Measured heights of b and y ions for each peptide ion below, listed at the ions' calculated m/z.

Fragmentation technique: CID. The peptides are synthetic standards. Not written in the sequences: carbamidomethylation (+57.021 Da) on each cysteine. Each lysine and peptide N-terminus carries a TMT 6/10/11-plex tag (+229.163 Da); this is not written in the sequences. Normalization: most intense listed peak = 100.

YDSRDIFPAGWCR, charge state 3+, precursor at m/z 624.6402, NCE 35
373.674 : 1 <y6(2+)>
376.200 : 3 <b4(2+)>
393.234 : 2 <b1>
433.714 : 8 <b5(2+)>
490.256 : 2 <b6(2+)>
508.260 : 47 <b2>
561.263 : 1 <y9(2+)>
563.790 : 4 <b7(2+)>
578.250 : 2 <y4>
595.292 : 1 <b3>
612.317 : 2 <b8(2+)>
647.835 : 1 <b9(2+)>
649.287 : 2 <y5>
676.346 : 4 <b10(2+)>
682.830 : 100 <y11(2+)>
746.340 : 10 <y6>
769.385 : 3 <b11(2+)>
849.401 : 6 <b12(2+)>
893.409 : 3 <y7>
1006.493 : 4 <y8>
1121.520 : 2 <y9>

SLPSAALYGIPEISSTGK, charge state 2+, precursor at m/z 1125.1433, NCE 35
317.202 : 1 <b1>
430.286 : 11 <b2>
433.297 : 3 <y2>
534.345 : 2 <y3>
614.371 : 3 <b4>
621.377 : 4 <y4>
685.408 : 10 <b5>
708.409 : 10 <y5>
756.445 : 17 <b6>
821.493 : 7 <y6>
869.529 : 23 <b7>
910.504 : 2 <y16(2+)>
950.536 : 1 <y7>
1032.593 : 20 <b8>
1047.588 : 100 <y8>
1089.614 : 23 <b9>
1160.672 : 7 <y9>
1202.698 : 48 <b10>
1217.694 : 25 <y10>
1380.757 : 18 <y11>
1428.794 : 3 <b12>
1493.841 : 8 <y12>
1541.878 : 3 <b13>
1564.878 : 6 <y13>
1635.916 : 2 <y14>
1722.948 : 1 <y15>
1820.000 : 13 <y16>
1933.084 : 1 <y17>

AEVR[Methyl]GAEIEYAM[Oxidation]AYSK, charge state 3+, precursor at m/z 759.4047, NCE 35
301.207 : 4 <b1>
313.689 : 2 <y3(2+)>
350.221 : 3 <b4(2+)>
376.276 : 20 <y1>
378.732 : 2 <b5(2+)>
414.250 : 8 <b6(2+)>
422.725 : 3 <y5(2+)>
430.250 : 17 <b2>
458.244 : 4 <y6(2+)>
463.308 : 45 <y2>
478.772 : 27 <b7(2+)>
529.318 : 3 <b3>
535.314 : 14 <b8(2+)>
539.776 : 2 <y7(2+)>
599.835 : 38 <b9(2+)>
604.297 : 2 <y8(2+)>
626.371 : 57 <y3>
660.839 : 5 <y9(2+)>
681.367 : 52 <b10(2+)>
697.408 : 49 <y4>
699.435 : 7 <b4>
716.885 : 100 <b11(2+)>
725.360 : 5 <y10(2+)>
789.390 : 4 <y12(2+)>
790.403 : 58 <b12(2+)>
825.922 : 30 <b13(2+)>
827.494 : 4 <b6>
844.444 : 15 <y5>
874.448 : 4 <y13(2+)>
907.453 : 27 <b14(2+)>
915.481 : 12 <y6>
923.982 : 17 <y14(2+)>
950.969 : 11 <b15(2+)>
956.536 : 6 <b7>
988.503 : 7 <y15(2+)>
1069.620 : 6 <b8>
1078.544 : 6 <y7>
1198.663 : 9 <b9>
1207.587 : 2 <y8>
1320.671 : 3 <y9>
1361.726 : 12 <b10>
1432.763 : 3 <b11>

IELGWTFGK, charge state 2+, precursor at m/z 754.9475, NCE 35
343.254 : 34 <b1>
376.276 : 17 <y1>
433.297 : 33 <y2>
434.250 : 6 <y5(2+)>
472.297 : 93 <b2>
580.366 : 51 <y3>
583.824 : 4 <y8(2+)>
585.381 : 52 <b3>
642.402 : 53 <b4>
681.413 : 70 <y4>
828.482 : 35 <b5>
867.493 : 37 <y5>
924.514 : 100 <y6>
929.529 : 23 <b6>
1037.598 : 68 <y7>
1076.598 : 13 <b7>
1133.619 : 11 <b8>
1166.641 : 52 <y8>